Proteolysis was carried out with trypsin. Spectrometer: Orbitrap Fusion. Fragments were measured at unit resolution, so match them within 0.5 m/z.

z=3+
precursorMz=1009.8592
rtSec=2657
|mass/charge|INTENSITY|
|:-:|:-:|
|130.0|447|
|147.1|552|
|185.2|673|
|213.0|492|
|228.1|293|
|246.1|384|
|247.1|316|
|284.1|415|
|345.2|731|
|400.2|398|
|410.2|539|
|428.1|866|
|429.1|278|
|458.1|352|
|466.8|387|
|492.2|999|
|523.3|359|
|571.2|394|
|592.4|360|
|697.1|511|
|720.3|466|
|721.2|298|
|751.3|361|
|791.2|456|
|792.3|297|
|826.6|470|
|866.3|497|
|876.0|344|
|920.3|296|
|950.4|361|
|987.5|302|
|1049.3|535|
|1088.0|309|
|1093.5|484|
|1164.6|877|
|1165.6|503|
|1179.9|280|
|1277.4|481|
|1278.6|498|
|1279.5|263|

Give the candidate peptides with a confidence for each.
  VLAGSPPQSILDDVQMVLDEEAEVFVVK (confident)

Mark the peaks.
y1 147.1; y2 246.1; y3 345.2; y4 492.2; y6 720.3; y7 791.2; y8 920.3; y9 1049.3; y10 1164.6; y11 1277.4; b2 213.0; b3 284.1; b5 428.1; b10 950.4; b14++ 697.1; b16++ 826.6; b17++ 876.0; y2-H2O 228.1; a2 185.2; b5 isotope 429.1; y7 isotope 792.3; y10 isotope 1165.6

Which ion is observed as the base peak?
Assignment for m/z 492.2: y4, i.e. the last 4 residues (FVVK), charge 1+.

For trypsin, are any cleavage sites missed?
Zero missed sites.

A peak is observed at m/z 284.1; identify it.
The peak at m/z 284.1 is b3: the first 3 residues (VLA), charge 1+.

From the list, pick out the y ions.
y1, y2, y3, y4, y6, y7, y8, y9, y10 and y11.